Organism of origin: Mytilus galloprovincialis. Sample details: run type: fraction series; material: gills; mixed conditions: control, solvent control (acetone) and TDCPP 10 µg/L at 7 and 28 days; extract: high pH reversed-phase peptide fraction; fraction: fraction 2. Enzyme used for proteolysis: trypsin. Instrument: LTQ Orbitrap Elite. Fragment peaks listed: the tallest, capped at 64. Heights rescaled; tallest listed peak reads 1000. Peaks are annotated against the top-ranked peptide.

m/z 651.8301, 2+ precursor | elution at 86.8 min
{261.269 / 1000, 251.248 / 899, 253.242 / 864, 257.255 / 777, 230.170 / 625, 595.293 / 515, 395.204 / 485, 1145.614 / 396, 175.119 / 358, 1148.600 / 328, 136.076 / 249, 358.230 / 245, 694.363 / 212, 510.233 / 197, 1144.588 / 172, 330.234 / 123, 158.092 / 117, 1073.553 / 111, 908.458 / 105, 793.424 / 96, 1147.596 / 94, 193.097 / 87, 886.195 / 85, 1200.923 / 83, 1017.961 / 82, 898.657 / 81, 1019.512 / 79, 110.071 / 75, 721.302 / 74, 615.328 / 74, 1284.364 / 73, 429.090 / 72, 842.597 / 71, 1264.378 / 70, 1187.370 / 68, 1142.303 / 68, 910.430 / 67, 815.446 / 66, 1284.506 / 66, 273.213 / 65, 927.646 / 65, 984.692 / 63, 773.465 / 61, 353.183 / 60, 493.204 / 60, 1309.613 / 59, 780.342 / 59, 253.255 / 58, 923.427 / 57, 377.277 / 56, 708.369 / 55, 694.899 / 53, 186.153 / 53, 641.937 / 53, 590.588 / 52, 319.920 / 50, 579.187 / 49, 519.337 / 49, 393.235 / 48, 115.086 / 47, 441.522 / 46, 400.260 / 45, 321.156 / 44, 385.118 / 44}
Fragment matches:
* 230.17 = intact tag
* 595.29 = b_3
* 395.20 = y_3
* 175.12 = y_1
* 136.08 = Imm-Y
* 694.36 = b_4
* 510.23 = y_4
* 158.09 = y_1-NH3
* 908.46 = b_6
* 793.42 = b_5
* 910.43 = y_8
* 493.20 = y_4-NH3
* 708.37 = y_6
* 393.24 = b_1
* 321.16 = y_2-NH3
Possible sequences:
1. [+229.1629]-YSDVVN[+0.9840]GYR (confidence 99%)
Chemical formula: C55[13C]4H88N13[15N]O19
Calculated mass: 1301.6455 Da
Precursor mass error: +0.1 ppm
Matched intensity: 30%
Cleavages seen: 6 of 8
Source protein: Structural maintenance of chromosomes protein 3 (MGAL_10B008175, A0A8B6GUQ1)
Residues: 525-533
Observed mass: 1301.646 Da